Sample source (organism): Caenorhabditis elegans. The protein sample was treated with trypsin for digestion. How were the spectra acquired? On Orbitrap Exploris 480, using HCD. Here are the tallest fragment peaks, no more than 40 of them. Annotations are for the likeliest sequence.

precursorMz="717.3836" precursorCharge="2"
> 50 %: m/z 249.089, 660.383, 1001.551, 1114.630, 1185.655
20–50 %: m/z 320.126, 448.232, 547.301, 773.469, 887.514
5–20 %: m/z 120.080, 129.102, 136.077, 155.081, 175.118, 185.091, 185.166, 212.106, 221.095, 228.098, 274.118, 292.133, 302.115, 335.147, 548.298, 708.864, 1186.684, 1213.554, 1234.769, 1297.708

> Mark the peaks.
  175.118 y1
  335.147 y2
  448.232 y3
  547.301 y4
  660.383 y5
  773.469 y6
  887.514 y7
  1001.551 y8
  1114.630 y9
  1185.655 y10
  249.089 b2
  320.126 b3
  185.091 b2-64
  302.115 b3-18
  221.095 a2
  292.133 a3
  708.864 prec-17^2+

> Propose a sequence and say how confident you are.
M[Oxidation]TALNNLLVLC[Carbamidomethyl]R
Estimated confidence: almost certain
Runners-up: none close

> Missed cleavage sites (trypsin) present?
None present.

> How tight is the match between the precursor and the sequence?
The expected m/z is 717.3838, making the error -0.3 ppm.